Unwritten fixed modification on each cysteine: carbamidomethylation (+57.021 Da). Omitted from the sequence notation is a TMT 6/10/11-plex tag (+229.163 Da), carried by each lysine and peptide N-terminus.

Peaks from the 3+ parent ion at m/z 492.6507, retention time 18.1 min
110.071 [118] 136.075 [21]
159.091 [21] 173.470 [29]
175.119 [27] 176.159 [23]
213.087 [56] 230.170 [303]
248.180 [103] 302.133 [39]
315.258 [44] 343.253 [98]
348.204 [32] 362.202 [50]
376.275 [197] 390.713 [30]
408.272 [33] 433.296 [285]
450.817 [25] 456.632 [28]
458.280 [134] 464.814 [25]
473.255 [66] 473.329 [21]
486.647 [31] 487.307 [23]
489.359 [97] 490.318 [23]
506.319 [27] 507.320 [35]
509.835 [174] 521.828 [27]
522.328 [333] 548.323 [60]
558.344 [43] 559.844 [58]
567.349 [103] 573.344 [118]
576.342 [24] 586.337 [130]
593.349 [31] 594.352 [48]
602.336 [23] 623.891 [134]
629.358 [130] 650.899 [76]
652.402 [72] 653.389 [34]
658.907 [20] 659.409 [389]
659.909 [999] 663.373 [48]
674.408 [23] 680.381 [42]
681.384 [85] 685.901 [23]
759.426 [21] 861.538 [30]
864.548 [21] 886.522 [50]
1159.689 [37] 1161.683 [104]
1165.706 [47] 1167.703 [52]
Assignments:
376.275,y1+
433.296,y2+
548.323,y3+
509.835,y5++
567.349,y6++
343.253,b1+
458.280,b2+
408.272,b3++
464.814,b4++
522.328,b5++
558.344,y6-H2O++
315.258,a1+
486.647,parent-H2O+++
230.170,whole tag
Possible peptides: {"LDKLDGK": "99%"}
Mass error: -1.7 ppm | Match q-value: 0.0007 | Protein: Nuclear protein localization protein 4 (CTHT_0009420, G0S0B4) | Protein positions: 145-151 | Residues the ladder does not order: none

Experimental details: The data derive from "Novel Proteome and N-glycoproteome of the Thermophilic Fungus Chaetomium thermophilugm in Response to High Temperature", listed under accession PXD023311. The material is from Thermochaetoides thermophila. Conditions of this sample: strain: CGMCC 3.17990; material: mycelium; medium: CCM medium; time: 3 days growth; temperature: 30, 50 and 55 °C mixed in one TMT set; fraction: 9. The protease here was trypsin. MS2 spectra: HCD, acquired on Q Exactive Plus.